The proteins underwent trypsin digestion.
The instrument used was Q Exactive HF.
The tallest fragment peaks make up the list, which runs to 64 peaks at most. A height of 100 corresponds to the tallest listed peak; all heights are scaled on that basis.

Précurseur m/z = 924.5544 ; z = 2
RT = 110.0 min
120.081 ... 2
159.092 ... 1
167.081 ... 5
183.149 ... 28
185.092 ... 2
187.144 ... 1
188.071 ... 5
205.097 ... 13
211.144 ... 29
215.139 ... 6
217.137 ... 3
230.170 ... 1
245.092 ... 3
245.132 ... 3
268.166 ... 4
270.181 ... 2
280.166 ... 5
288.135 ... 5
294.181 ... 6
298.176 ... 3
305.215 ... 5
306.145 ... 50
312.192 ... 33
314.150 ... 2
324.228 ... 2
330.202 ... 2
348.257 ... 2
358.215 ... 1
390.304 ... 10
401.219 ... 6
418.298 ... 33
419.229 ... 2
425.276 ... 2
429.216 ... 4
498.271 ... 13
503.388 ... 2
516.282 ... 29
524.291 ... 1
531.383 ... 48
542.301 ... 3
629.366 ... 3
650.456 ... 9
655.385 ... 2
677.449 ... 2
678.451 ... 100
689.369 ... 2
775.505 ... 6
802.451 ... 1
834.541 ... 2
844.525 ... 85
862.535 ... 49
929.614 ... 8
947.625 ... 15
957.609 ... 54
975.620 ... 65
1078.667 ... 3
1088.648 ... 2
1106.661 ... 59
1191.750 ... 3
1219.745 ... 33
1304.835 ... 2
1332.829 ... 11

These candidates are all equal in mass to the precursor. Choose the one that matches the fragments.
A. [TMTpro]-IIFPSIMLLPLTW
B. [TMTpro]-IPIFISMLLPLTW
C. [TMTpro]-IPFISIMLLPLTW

Option A: [TMTpro]-IIFPSIMLLPLTW. How many b and y ions does each candidate match? 14 for A, 11 for B and 12 for C.

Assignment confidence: confident
Fragment ions: 678.45 -> b3, 844.53 -> b5-18, 975.62 -> b6, 1106.66 -> b7, 957.61 -> b6-18, 306.15 -> y2, 862.54 -> b5, 531.38 -> b2, 1219.75 -> b8, 418.30 -> b1, 312.19 -> internal PLT, 516.28 -> y4, 211.14 -> internal LP, 183.15 -> internal LP-28, 947.63 -> a6, 205.10 -> y1, 498.27 -> y4-18, 1332.83 -> b9, 390.30 -> a1, 650.46 -> a3, 215.14 -> internal LT, 294.18 -> internal PLT-18, 775.51 -> b4, 401.22 -> y3-18, 167.08 -> internal PS-18, 280.17 -> internal PSI-18, 288.14 -> y2-18, 305.22 -> tag ion, 429.22 -> internal PSIM, 542.30 -> internal PSIML, 1191.75 -> a8, 629.37 -> y5, 298.18 -> internal PSI, 1078.67 -> a7, 245.13 -> internal IM, 217.14 -> internal IM-28, 503.39 -> a2, 425.28 -> internal LPLT, 834.54 -> a5, 120.08 -> immonium F, 655.39 -> internal PSIMLL, 185.09 -> internal PS, 419.23 -> y3, 1304.84 -> a9, 324.23 -> internal LLP, 1088.65 -> b7-18, 358.22 -> internal IFP, 159.09 -> immonium W, 187.14 -> internal LT-28